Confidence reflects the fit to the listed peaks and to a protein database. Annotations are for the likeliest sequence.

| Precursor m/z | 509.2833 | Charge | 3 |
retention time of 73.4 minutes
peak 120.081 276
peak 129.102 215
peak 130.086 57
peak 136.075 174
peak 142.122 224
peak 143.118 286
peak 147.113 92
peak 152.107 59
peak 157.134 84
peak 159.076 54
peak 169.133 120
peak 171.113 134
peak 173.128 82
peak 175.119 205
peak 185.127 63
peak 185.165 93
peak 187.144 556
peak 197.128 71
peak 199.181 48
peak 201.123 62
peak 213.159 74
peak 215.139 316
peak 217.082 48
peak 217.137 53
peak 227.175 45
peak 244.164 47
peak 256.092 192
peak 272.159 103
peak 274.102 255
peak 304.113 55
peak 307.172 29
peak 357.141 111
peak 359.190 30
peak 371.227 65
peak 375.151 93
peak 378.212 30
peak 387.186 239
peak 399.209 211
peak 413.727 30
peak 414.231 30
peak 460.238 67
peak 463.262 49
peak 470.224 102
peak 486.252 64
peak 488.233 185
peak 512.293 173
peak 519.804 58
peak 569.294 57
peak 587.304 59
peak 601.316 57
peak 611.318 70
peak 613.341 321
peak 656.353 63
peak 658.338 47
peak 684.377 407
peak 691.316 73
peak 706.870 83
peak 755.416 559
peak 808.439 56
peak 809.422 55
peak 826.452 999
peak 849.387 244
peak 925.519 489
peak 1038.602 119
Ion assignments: internal-VA-CO (143.118), internal-AL-CO (157.134), internal-SA (159.076), internal-VA (171.113), internal-LS-CO (173.128), y1 (175.119), internal-AL (185.127), internal-LV-CO (185.165), a2 (187.144), b2-H2O (197.128), internal-LS (201.123), internal-LV (213.159), b2 (215.139), internal-TD (217.082), internal-DSA-H2O (256.092), internal-SAL (272.159), internal-DSA (274.102), internal-TDS (304.113), y5²⁺ (307.172), internal-SALV (371.227), internal-TDSA (375.151), y7²⁺ (378.212), internal-DSAL (387.186), y3 (399.209), y8²⁺ (413.727), y8²⁺ isotope (414.231), a5 (460.238), y9²⁺ (463.262), b5-H2O (470.224), b5 (488.233), y4 (512.293), y10²⁺ (519.804), b6 (601.316), y5 (613.341), y13²⁺ (656.353), y6 (684.377), y14²⁺ (706.870), y7 (755.416), y8-H2O (808.439), y8-NH3 (809.422), y8 (826.452), y9 (925.519), y10 (1038.602)
Sequence: ITDSALVAAATLSHR
Conf.: near certain, 99%
Precursor error: +1.4 ppm
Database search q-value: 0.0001
Precursor neutral mass: 1524.828 Da

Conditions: Proteins were cut into peptides with trypsin.